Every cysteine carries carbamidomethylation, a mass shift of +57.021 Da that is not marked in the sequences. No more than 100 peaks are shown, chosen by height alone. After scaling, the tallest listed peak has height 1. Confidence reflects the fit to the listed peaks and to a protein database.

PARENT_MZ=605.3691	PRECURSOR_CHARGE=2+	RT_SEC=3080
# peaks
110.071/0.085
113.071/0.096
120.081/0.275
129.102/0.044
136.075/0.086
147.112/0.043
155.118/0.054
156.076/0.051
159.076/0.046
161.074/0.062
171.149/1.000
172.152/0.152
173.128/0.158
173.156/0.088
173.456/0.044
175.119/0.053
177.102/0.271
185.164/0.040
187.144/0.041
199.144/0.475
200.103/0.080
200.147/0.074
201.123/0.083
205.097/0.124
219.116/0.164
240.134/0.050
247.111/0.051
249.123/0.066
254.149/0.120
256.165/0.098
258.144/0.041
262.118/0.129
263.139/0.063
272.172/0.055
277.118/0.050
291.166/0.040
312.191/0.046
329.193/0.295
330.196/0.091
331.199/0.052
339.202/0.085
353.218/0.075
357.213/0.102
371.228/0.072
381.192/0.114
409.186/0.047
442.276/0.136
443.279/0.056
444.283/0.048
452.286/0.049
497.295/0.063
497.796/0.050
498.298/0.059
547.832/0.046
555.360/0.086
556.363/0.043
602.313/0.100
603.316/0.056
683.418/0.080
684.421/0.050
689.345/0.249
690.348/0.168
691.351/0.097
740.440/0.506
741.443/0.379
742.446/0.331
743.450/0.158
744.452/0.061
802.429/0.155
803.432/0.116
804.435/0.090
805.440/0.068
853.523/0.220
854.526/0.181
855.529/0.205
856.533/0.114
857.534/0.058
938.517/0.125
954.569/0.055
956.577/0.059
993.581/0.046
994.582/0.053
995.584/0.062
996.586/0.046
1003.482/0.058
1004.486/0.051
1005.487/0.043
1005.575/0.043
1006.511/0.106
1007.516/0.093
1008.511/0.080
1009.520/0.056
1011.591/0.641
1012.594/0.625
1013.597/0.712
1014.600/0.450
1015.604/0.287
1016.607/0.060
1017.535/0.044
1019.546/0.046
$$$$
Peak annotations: 175.119 [y1 +R], 272.172 [y2 +P], 329.193 [y3 +G], 442.276 [y4 +L], 555.360 [y5 +I], 683.418 [y6 +Q], 740.440 [y7 +G], 853.523 [y8 +L], 954.569 [y9 +T], 1011.591 [y10 +G], 199.144 [b2 +VV], 256.165 [b3 +G], 357.213 [b4 +T], 993.581 [y10-H2O], 497.295 [y10-H2O^2+], 339.202 [b4-H2O], 452.286 [b5-H2O], 171.149 [a2], 159.076 [int GT], 240.134 [int VGT-H2O], 258.144 [int VGT], 371.228 [int VGTL], 172.152 [a2 13C], 200.147 [b2 13C], 330.196 [y3 13C], 443.279 [y4 13C], 497.796 [y10-H2O^2+ 13C], 498.298 [y10-H2O^2+ 13C2], 556.363 [y5 13C], 684.421 [y6 13C], 741.443 [y7 13C], 742.446 [y7 13C2], 743.450 [y7 13C3], 854.526 [y8 13C], 994.582 [y10-H2O 13C], 995.584 [y10-H2O 13C2], 996.586 [y10-H2O 13C3], 1012.594 [y10 13C], 1013.597 [y10 13C2], 1014.600 [y10 13C3]
Best candidate: VVGTLGQILGPR
Assignment confidence: 0.99
Also possible: none in contention
Modified residues: none
Monoisotopic mass: 1208.7241 Da
Error: -0.4 ppm
Bond coverage: 10 of 11
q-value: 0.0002
Measured neutral mass: 1208.724 Da
Residues whose order the peaks leave open: none

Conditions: Peptides were generated by digestion with trypsin. Acquisition details: instrument Orbitrap Fusion, fragmentation HCD.